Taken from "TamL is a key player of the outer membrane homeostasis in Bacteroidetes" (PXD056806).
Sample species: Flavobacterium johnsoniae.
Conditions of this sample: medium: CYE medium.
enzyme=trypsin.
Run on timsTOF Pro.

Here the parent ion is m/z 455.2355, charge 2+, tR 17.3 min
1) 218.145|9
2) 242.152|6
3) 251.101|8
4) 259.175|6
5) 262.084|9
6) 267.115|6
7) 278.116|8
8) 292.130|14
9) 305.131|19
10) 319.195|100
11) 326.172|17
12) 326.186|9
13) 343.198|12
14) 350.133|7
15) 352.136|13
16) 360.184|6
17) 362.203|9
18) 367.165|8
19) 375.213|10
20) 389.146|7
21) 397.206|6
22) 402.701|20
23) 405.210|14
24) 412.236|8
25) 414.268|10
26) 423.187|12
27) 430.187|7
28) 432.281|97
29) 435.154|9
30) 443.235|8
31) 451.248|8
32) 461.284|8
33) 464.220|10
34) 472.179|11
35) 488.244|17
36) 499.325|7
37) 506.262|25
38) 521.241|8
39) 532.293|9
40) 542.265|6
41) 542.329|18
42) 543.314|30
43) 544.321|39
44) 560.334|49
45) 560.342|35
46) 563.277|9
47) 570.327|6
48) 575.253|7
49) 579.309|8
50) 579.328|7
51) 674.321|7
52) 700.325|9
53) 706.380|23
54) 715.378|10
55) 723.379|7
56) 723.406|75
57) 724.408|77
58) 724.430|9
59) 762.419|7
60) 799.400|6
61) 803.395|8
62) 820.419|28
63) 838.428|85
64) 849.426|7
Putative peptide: ADYQITAK, probability 99%
Elemental formula: C40H64N10O14
Calculated mass: 908.4603 Da
Intensity explained: 51%
Backbone bonds with an ion: 5 of 7
Order not shown by the fragments: T6-K8
Ions assigned:
  292.130 int YQ
  319.195 y3
  343.198 int QIT
  350.133 b3
  362.203 y6^2
  405.210 int YQI
  414.268 y4-H2O
  432.281 y4
  506.262 int YQIT
  542.329 y5-H2O
  543.314 y5-NH3
  560.342 y5
  674.321 b6-H2O
  706.380 y6-NH3
  723.406 y6
  820.419 y7-H2O
  838.428 y7